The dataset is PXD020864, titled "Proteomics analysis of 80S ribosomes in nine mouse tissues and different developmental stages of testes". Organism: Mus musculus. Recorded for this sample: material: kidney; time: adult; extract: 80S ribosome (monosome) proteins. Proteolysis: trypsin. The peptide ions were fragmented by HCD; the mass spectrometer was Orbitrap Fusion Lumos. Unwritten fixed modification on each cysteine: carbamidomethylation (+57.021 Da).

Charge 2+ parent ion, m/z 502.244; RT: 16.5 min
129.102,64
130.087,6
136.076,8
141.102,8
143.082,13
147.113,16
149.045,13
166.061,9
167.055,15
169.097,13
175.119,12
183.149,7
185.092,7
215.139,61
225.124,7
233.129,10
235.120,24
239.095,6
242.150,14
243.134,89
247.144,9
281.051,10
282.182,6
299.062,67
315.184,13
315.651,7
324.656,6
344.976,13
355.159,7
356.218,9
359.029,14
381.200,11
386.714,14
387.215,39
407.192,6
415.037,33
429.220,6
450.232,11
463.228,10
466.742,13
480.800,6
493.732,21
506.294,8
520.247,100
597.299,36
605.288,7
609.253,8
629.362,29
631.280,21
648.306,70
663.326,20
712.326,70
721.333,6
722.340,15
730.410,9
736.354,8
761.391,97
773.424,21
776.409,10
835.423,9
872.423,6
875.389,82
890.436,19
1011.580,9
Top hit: KYDFTSSR
Reliability: very high, 99%
Lower-ranked matches: none in contention
Elemental formula: C44H66N12O15; Theoretical neutral mass: 1002.4771 Da; Bonds covered: 5 of 7; Protein match: Very-long-chain enoyl-CoA reductase (Tecr, Q9CY27); Protein's organism: Mus musculus; Stretches of unproven order: T5-S7
Labelled peaks: {"875.389": "y7", "712.326": "y6", "597.299": "y5", "493.732": "prec-17(2+)", "175.119": "y1", "450.232": "y4", "136.076": "imm(Y)", "407.192": "b3"}
Looks chimeric with: LELQGSNSR, charge 2, m/z 502.26; its peaks: b2 243.134, b3 356.218, y4 463.228, y5 520.247, y6 648.306, y7 761.391, y8 890.436